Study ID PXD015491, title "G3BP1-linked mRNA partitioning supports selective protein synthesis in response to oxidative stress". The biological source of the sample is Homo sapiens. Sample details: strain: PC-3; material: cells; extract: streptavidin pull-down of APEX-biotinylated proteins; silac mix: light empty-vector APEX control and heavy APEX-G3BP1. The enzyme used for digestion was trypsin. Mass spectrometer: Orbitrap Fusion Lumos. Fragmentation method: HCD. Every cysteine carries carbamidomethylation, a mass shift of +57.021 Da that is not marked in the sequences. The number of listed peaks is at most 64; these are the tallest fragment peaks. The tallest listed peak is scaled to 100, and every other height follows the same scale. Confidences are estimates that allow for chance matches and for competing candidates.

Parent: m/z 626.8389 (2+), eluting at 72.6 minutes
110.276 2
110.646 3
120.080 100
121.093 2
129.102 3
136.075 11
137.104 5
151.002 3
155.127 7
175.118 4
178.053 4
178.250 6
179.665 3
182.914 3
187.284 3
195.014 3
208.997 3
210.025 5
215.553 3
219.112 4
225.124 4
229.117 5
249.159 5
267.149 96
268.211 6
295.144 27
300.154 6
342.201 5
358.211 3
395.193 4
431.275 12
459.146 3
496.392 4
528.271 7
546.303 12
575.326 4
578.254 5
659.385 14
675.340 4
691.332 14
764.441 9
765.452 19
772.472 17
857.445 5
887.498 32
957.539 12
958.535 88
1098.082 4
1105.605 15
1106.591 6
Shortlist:
1. FFADLLDYIK(+8.01) (99%)
PTMs: a heavy SILAC label on K10 | Chemical formula: C56[13C]6H89N9[15N]2O16 | Calculated mass: 1251.6631 Da | Precursor error: +0.1 ppm | Backbone bonds with an ion: 9 of 9 | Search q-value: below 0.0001 | Taxon: Homo sapiens | Measured neutral mass: 1251.663 Da | Order not shown by the fragments: none
Peak annotations:
110.276 2 unknown
110.646 3 unknown
120.080 100 Imm-F
121.093 2 unknown
129.102 3 unknown
136.075 11 Imm-Y
137.104 5 unknown
151.002 3 unknown
155.127 7 y1
175.118 4 unknown
178.053 4 unknown
178.250 6 unknown
179.665 3 unknown
182.914 3 unknown
187.284 3 unknown
195.014 3 unknown
208.997 3 unknown
210.025 5 unknown
215.553 3 unknown
219.112 4 FA internal
225.124 4 unknown
229.117 5 DL internal
249.159 5 unknown
267.149 96 a2
268.211 6 y2
295.144 27 b2
300.154 6 ADL internal
342.201 5 DLL internal
358.211 3 unknown
395.193 4 unknown
431.275 12 y3
459.146 3 unknown
496.392 4 unknown
528.271 7 unknown
546.303 12 y4
575.326 4 unknown
578.254 5 unknown
659.385 14 y5
675.340 4 unknown
691.332 14 unknown
764.441 9 unknown
765.452 19 unknown
772.472 17 y6
857.445 5 unknown
887.498 32 y7
957.539 12 unknown
958.535 88 y8
1098.082 4 unknown
1105.605 15 y9
1106.591 6 unknown